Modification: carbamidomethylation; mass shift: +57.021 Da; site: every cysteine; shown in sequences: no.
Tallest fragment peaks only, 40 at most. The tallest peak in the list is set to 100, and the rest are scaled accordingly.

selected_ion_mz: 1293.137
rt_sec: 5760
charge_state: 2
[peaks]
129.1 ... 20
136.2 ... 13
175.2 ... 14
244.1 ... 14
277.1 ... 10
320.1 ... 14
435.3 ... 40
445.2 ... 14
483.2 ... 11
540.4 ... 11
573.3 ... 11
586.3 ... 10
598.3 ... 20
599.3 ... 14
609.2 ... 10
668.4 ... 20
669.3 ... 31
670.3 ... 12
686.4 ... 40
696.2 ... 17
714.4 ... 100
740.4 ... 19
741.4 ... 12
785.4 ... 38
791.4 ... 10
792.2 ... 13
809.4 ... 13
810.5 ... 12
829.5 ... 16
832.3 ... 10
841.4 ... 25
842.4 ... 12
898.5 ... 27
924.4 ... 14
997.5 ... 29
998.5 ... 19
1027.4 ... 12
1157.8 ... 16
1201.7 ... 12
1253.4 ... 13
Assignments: 175.2 y1; 445.2 b4; 573.3 b5; 668.4 b6-H2O; 669.3 b6-NH3; 670.3 b6-NH3 isotope; 686.4 b6; 714.4 y6; 785.4 b7; 829.5 y7; 898.5 b8
Top candidate: TDLDKLVIEMETN(-nh3)GTIDPEEAIR 0.35
Neutral mass: 2584.259 Da

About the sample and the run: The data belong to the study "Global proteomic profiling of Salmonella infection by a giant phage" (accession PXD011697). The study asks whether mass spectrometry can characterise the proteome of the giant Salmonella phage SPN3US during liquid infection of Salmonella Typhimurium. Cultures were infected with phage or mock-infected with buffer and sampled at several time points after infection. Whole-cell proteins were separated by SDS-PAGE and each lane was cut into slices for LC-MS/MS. Conditions of this sample: organism: Salmonella enterica serovar Typhimurium; material: cells; medium: M9CA medium with glucose. Protease for the digest: trypsin. MS/MS acquired on Orbitrap Fusion Lumos. MS2 resolution: low (0.5 m/z tolerance).